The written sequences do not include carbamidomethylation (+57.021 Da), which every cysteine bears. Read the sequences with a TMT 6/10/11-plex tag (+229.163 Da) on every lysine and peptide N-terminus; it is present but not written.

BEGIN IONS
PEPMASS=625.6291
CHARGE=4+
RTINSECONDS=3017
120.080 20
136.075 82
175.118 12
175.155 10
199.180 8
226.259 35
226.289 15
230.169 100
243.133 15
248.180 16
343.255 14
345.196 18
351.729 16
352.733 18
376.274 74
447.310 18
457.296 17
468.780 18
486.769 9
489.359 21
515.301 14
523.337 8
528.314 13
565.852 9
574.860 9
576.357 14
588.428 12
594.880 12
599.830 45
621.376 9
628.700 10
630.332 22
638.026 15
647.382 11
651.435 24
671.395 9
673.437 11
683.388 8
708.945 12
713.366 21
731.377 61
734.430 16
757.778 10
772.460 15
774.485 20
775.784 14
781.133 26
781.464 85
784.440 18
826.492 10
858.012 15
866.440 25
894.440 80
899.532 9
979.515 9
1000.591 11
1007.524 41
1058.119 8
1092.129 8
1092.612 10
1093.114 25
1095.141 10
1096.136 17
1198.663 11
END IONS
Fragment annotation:
* 120.080 = imm(F)
* 230.169 = cleaved tag
* 345.196 = b1
* 351.729 = b2^2+
* 376.274 = y1
* 468.780 = b4^2+
* 489.359 = y2
* 588.428 = y3
* 594.880 = y7^2+
* 599.830 = b6^2+
* 621.376 = precursor-NH3^4+
* 638.026 = b11^3+
* 651.435 = y8^2+
* 708.945 = y9^2+
* 774.485 = y5
* 899.532 = y12^2+
* 1198.663 = b6
Proposed peptide: DKFSFDLGKGEVIK (very high, 99%)
Modifications: only the fixed ones | Molecular formula: C105[13C]16H195N21[15N]4O30 | Monoisotopic mass: 2498.4920 Da | Intensity explained: 32% | Bonds covered: 10 of 13 | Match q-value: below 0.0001 | Taxon: Homo sapiens | Neutral mass: 2498.487 Da | Order not fixed by the main ion series: F3-S4, G8-K9, G10-E11

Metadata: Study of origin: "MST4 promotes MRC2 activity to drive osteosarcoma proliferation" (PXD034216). Species sampled: Homo sapiens. The sample: strain: SaOS-2; material: osteosarcoma cells; tmt mix: MST4 overexpression and empty vector control, three replicates each. The peptides result from digestion with trypsin. The peptide ions were fragmented by HCD; the mass spectrometer was Orbitrap Fusion.